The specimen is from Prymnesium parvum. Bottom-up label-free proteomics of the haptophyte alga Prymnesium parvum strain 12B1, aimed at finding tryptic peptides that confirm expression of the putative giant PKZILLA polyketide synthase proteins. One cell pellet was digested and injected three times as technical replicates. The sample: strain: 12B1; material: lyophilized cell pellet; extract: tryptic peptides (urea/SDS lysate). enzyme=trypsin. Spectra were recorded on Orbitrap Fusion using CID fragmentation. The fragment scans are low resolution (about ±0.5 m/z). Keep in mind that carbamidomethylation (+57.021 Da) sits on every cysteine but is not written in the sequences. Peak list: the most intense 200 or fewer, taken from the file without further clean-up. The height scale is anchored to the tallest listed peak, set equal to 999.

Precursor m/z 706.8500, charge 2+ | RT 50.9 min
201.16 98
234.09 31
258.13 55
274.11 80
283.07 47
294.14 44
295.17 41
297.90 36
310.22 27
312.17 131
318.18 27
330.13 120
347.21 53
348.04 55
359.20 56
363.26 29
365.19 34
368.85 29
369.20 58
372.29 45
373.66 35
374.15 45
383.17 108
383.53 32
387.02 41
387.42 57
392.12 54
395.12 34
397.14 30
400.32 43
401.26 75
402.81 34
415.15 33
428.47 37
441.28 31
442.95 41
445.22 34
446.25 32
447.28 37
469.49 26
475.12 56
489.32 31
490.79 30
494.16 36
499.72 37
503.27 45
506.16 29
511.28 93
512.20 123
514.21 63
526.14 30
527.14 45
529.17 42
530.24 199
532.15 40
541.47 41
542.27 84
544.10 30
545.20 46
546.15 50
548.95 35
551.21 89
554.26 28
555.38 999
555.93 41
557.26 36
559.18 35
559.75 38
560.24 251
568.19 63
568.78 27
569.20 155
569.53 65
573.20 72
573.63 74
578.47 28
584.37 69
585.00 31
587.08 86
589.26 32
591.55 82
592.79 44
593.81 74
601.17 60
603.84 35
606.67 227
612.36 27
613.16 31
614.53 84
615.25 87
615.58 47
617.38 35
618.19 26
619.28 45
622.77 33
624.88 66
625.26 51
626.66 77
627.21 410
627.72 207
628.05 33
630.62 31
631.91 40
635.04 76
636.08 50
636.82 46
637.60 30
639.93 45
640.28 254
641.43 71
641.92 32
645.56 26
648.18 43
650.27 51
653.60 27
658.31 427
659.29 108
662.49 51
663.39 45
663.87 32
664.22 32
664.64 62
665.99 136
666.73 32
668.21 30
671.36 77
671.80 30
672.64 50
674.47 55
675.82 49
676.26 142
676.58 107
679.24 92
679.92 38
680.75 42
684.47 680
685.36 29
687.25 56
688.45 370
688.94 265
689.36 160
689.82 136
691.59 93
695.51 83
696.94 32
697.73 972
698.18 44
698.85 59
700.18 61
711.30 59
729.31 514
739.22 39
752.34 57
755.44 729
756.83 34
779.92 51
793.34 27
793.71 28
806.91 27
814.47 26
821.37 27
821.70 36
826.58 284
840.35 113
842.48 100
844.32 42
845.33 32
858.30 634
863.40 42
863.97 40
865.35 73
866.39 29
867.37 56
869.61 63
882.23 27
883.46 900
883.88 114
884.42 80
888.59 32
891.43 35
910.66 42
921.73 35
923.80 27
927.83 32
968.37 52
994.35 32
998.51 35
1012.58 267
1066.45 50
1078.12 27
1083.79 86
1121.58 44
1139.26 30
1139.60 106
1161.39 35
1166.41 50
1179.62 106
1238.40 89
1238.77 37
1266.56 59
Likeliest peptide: EAEAEGAAEPALVR
Confidence in the match: 99%
Also possible: nothing close
Modifications: none; Elemental formula: C59H97N17O23; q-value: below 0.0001; Protein match: Uncharacterized protein (AB1Y20_013498, A0AB34IF98); Observed mass: 1411.685 Da; Order not fixed by the main ion series: E1-A2, P10-L12, V13-R14
Peak identities:
m/z 201.16: b2
m/z 312.17: b3-18
m/z 330.13: b3
m/z 383.17: b4-18
m/z 401.26: b4
m/z 512.20: b5-18
m/z 530.24: b5
m/z 542.27: y11(2+)
m/z 555.38: y5
m/z 569.20: b6-18
m/z 640.28: b7-18
m/z 641.43: b7-18 M+1
m/z 658.31: b7
m/z 659.29: b7 M+1
m/z 684.47: y6
m/z 685.36: y6 M+1
m/z 697.73: prec-18(2+)
m/z 711.30: b8-18
m/z 729.31: b8
m/z 755.44: y7
m/z 826.58: y8
m/z 840.35: b9-18
m/z 858.30: b9
m/z 883.46: y9
m/z 1012.58: y10
m/z 1121.58: b12-18
m/z 1139.60: b12